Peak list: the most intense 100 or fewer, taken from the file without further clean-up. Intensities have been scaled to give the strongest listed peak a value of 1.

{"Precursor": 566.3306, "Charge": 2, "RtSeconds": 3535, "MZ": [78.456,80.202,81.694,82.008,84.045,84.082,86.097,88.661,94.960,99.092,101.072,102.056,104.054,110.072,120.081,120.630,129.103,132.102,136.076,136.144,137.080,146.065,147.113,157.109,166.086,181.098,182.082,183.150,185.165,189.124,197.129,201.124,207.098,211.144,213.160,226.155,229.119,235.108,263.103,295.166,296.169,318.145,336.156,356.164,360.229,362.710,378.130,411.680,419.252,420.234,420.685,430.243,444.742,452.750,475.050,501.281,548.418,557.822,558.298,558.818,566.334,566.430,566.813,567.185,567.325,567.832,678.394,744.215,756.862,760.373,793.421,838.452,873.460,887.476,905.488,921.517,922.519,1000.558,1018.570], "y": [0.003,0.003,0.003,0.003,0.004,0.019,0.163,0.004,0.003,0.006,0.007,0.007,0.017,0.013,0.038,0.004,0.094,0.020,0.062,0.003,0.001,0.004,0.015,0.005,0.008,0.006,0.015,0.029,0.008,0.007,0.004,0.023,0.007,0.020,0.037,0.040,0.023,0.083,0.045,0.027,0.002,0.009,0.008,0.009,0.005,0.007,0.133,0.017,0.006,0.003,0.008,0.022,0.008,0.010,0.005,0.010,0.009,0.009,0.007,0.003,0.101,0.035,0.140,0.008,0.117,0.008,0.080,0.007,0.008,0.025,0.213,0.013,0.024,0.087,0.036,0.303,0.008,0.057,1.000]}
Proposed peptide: IPKDNRLYL
Certainty: high, 99%
PTMs: none
Formula: C52H86N14O14
Monoisotopic mass: 1130.6448 Da
Precursor mass error: +1.6 ppm
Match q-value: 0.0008
Protein's organism: Homo sapiens
Stretches of unproven order: N5-R6
Assignments: 1018.570 y8, 921.517 y7, 793.421 y6, 86.097 imm(L/I), 566.334 precursor^2+, 678.394 y5, 136.076 imm(Y), 1000.558 b8, 226.155 internal-PK, 183.150 a2, 295.166 y2, 211.144 b2, 132.102 y1, 84.082 imm(K-17), 452.750 y7-17^2+, 557.822 precursor-17^2+, 922.519 y7 iso1, 362.710 b6^2+, 419.252 b7^2+, 296.169 y2 iso1, 137.080 imm(Y) iso1

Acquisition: The sample comes from Homo sapiens. Tumor homogenized in CHAPS lysis buffer; MHC class I peptides immunoprecipitated with W6/32 antibody beads, dried; nano-LC C18 56-min gradient on Q Exactive HF, data-dependent top-20 MS/MS. Experimental condition: material: ovarian tumor tissue; clinical group: high-grade serous ovarian carcinoma; extract: MHC class I immunoprecipitated peptides (W6/32). Digestion: none; peptides measured without protease treatment. Acquired on Q Exactive HF.